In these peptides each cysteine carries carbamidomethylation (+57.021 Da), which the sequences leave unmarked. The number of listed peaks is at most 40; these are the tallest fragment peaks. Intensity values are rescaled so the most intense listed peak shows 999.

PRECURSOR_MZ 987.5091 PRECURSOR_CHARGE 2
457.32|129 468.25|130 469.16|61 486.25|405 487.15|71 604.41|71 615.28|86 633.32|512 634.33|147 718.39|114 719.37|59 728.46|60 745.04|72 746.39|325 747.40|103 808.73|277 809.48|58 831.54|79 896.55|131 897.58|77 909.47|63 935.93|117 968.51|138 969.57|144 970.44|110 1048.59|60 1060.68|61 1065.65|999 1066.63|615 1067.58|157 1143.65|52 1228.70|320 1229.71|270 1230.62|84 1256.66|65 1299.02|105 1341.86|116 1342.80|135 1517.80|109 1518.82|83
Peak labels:
- y4, 457.32
- b4-H2O, 468.25
- b4, 486.25
- b4 M+1, 487.15
- y5, 604.41
- b5-H2O, 615.28
- b5, 633.32
- b5 M+1, 634.33
- y6, 718.39
- y6 M+1, 719.37
- b6-H2O, 728.46
- y12^2+, 745.04
- b6, 746.39
- b6 M+1, 747.40
- y7, 831.54
- b7, 909.47
- y8, 968.51
- y9-NH3, 1048.59
- y9, 1065.65
- y9 M+1, 1066.63
- b9, 1143.65
- y10, 1228.70
- y10 M+1, 1229.71
- b10, 1256.66
- y11, 1341.86
- b12, 1517.80
- b12 M+1, 1518.82
Putative IDs:
1. (fo)-LSQEFLYPHLNFPNVK | 85%
2. LS(fo)QEFLYPHLNFPNVK | 5%
Modifications: formylation on the N-terminus | Elemental formula: C94H136N22O25 | Theoretical neutral mass: 1973.0047 Da | Precursor error: -0.5 ppm | Share of listed intensity explained: 78% | Cleavages seen: 9 of 15 | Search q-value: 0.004 | Source protein: Transcription regulatory protein SNF12 (SNF12, P53628) | Species: Saccharomyces cerevisiae | Order taken from the database: L1-E4, P13-K16

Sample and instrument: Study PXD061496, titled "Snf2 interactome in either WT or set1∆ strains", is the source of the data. This one is from Saccharomyces cerevisiae. Experimental condition: material: Snf2-GFP affinity purification; extract: GFP nanobody pull-down, in-gel trypsin digest. The enzyme used for digestion was trypsin. Data acquired on Orbitrap Fusion. Low-resolution MS/MS; allow 0.5 m/z on fragment masses.